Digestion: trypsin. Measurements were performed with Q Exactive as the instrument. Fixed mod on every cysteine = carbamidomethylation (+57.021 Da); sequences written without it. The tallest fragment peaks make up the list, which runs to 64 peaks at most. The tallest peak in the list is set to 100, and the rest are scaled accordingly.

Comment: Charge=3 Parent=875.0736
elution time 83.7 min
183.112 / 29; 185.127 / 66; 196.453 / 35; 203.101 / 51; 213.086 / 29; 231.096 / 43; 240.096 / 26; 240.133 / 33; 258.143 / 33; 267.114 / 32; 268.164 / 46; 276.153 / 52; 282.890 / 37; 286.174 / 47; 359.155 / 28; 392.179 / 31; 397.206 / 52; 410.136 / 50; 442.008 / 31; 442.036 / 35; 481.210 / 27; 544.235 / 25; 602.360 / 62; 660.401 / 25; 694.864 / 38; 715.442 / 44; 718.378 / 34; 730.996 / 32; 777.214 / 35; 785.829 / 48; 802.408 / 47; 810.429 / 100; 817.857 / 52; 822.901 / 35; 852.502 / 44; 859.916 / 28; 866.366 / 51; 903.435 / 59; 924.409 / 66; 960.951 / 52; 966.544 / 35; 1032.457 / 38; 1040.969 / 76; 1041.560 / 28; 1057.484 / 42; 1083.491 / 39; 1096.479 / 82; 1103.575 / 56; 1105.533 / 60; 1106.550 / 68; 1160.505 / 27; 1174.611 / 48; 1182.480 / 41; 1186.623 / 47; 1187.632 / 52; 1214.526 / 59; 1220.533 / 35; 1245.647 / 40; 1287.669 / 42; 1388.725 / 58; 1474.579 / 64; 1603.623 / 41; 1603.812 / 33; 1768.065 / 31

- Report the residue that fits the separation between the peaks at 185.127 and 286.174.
  Gap: 101.047 | Match: threonine (T) | Residue mass: 101.048

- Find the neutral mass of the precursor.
  Mass (neutral) 2622.199 Da, computed as (m/z − 1.00728) × 3.

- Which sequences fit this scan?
  ALTEQCDSDSQTTGYNHINSLIR
Confidence in the match: 99%
Close rivals: n/a

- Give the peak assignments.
  y5 602.360, y6 715.442, y7 852.502, y8 966.544, y10 1186.623, y11 1287.669, y12 1388.725, y12++ 694.864, y14 1603.812, y14++ 802.408, y15++ 859.916, y16++ 903.435, y17++ 960.951, y18++ 1040.969, b2 185.127, b3 286.174, y18-NH3++ 1032.457, y19-NH3++ 1096.479, y20-H2O++ 1160.505, b3-H2O 268.164, b4-H2O 397.206, TEQ internal 359.155, y10 isotope 1187.632

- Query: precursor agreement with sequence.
  Calculated m/z 875.0733 implies an error of +0.4 ppm.